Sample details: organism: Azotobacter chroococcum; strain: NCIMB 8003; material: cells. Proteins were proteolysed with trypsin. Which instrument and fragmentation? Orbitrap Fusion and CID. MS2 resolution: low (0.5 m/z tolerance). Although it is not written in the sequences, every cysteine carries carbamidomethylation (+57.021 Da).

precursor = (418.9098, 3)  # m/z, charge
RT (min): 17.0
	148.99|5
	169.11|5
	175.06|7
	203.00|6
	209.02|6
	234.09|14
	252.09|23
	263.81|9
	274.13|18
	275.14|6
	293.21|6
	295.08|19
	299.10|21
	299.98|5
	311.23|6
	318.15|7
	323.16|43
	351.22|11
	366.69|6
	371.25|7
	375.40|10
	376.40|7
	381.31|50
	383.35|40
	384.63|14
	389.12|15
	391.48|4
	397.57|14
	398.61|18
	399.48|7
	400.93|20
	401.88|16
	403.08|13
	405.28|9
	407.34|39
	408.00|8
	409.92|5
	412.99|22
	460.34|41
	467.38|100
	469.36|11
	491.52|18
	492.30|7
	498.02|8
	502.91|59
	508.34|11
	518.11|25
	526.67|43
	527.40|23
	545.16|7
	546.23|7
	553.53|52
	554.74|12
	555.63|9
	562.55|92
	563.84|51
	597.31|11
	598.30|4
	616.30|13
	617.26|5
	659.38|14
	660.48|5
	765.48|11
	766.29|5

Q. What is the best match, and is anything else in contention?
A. MADKGIIHKNK (confident)

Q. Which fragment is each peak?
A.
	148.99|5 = ?
	169.11|5 = ?
	175.06|7 = a2
	203.00|6 = b2
	209.02|6 = ?
	234.09|14 = ?
	252.09|23 = b5^2
	263.81|9 = y4^2
	274.13|18 = ?
	275.14|6 = ?
	293.21|6 = ?
	295.08|19 = ?
	299.10|21 = ?
	299.98|5 = ?
	311.23|6 = ?
	318.15|7 = b3
	323.16|43 = ?
	351.22|11 = ?
	366.69|6 = ?
	371.25|7 = ?
	375.40|10 = y10^3
	376.40|7 = ?
	381.31|50 = ?
	383.35|40 = ?
	384.63|14 = ?
	389.12|15 = y3
	391.48|4 = ?
	397.57|14 = ?
	398.61|18 = ?
	399.48|7 = ?
	400.93|20 = ?
	401.88|16 = ?
	403.08|13 = ?
	405.28|9 = y7^2
	407.34|39 = ?
	408.00|8 = ?
	409.92|5 = ?
	412.99|22 = precursor-H2O^3
	460.34|41 = ?
	467.38|100 = ?
	469.36|11 = y8^2
	491.52|18 = ?
	492.30|7 = ?
	498.02|8 = ?
	502.91|59 = ?
	508.34|11 = ?
	518.11|25 = ?
	526.67|43 = y9^2
	527.40|23 = ?
	545.16|7 = ?
	546.23|7 = ?
	553.53|52 = ?
	554.74|12 = ?
	555.63|9 = ?
	562.55|92 = y10^2
	563.84|51 = ?
	597.31|11 = ?
	598.30|4 = ?
	616.30|13 = b6
	617.26|5 = b6+i
	659.38|14 = ?
	660.48|5 = ?
	765.48|11 = ?
	766.29|5 = ?

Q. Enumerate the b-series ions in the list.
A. b2, b3, b5 and b6.

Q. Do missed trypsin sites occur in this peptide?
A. Missed sites: 2, after K4 and K9.

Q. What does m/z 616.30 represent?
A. m/z: 616.30 | Ion: b6 | Description: the first 6 residues (MADKGI), charge 1+

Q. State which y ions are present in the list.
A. y3, y4, y7, y8, y9 and y10.